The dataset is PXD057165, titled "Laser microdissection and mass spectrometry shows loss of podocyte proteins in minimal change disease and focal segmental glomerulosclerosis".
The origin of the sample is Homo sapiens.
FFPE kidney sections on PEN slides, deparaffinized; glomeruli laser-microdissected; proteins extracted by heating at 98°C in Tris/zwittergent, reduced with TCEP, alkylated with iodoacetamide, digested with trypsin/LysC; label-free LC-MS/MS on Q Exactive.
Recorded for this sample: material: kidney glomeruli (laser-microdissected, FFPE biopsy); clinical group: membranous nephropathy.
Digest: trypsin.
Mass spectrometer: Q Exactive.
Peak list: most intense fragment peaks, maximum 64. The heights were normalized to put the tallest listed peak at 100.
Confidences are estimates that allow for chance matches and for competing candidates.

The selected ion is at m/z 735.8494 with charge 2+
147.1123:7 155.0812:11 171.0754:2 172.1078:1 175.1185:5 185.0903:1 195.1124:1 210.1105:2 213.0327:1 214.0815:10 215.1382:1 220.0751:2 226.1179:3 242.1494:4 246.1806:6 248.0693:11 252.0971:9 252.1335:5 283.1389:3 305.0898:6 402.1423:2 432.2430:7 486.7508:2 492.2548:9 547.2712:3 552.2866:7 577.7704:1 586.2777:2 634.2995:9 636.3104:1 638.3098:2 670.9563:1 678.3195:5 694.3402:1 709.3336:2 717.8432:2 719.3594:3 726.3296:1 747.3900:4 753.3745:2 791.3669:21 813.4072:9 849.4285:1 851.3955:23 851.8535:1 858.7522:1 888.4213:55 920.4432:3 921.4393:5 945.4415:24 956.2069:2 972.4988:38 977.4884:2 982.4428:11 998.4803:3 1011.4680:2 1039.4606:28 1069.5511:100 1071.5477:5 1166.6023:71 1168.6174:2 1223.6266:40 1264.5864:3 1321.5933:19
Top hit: SC[Carbamidomethyl]GPPPQLSN[Deamidated]GEVK
How sure: 99%
Also possible: -
Mods: carbamidomethylation on C2 and deamidation on N10
Calculated mass: 1469.6820 Da
Precursor mass error: +1.5 ppm
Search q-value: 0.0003
Source protein: Complement factor H-related protein 5 (CFHR5, Q9BXR6)
Taxon: Homo sapiens
Neutral mass: 1469.684 Da
Order not fixed by the main ion series: S1-C2, P6-Q7, G11-E12
Ion assignments: 147.1123 -> y1+, 155.0812 -> internal-GP, 195.1124 -> internal-PP, 220.0751 -> a2+, 226.1179 -> internal-PQ, 242.1494 -> internal-QL, 246.1806 -> y2+, 248.0693 -> b2+, 252.1335 -> internal-GPP, 305.0898 -> b3+, 402.1423 -> b4+, 432.2430 -> y4+, 486.7508 -> y9++, 547.2712 -> y5+, 634.2995 -> y6+, 638.3098 -> internal-PPQLSN[Deamidated], 747.3900 -> y7+, 972.4988 -> y9+, 1039.4606 -> b10+, 1069.5511 -> y10+, 1166.6023 -> y11+, 1223.6266 -> y12+